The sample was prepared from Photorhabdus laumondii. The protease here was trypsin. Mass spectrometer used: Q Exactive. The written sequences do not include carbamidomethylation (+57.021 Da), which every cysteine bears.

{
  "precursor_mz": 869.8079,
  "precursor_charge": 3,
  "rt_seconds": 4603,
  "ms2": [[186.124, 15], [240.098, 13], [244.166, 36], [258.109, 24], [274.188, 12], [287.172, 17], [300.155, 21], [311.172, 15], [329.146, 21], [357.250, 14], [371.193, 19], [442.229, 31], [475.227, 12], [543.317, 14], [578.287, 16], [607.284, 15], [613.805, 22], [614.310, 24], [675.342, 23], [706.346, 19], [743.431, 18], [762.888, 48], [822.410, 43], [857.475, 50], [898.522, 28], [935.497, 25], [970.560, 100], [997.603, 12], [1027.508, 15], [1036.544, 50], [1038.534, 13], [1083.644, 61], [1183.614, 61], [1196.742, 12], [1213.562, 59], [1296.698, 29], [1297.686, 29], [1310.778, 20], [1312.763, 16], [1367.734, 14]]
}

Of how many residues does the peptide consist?
Number of residues: 25.

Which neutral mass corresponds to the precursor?
The neutral mass is 2606.402 Da, from (m/z − 1.00728) × 3.

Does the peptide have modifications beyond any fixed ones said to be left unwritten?
No modification to report.

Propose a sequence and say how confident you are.
1. TGKPVNTEAEQAANLIINSLADLPK | confident, 99%

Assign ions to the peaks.
970.56,y9
1083.64,y10
857.48,y8
762.89,b15++
244.17,y2
614.31,b12++ M+1
258.11,EQ internal
613.81,b12++
300.16,LAD internal
329.15,AEQ internal
1310.78,y12
706.35,b14++
743.43,y7
287.17,b3
578.29,b11++
1027.51,b10
311.17,PVN internal
186.12,GK internal
357.25,y3
543.32,y5
240.10,EQ-H2O internal

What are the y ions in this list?
y2, y3, y5, y7, y8, y9, y10 and y12.

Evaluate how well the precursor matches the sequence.
m/z (calc) = 869.8045; error = +4.0 ppm.

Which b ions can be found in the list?
b3, b10, b11, b12, b14 and b15.

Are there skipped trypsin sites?
There are none.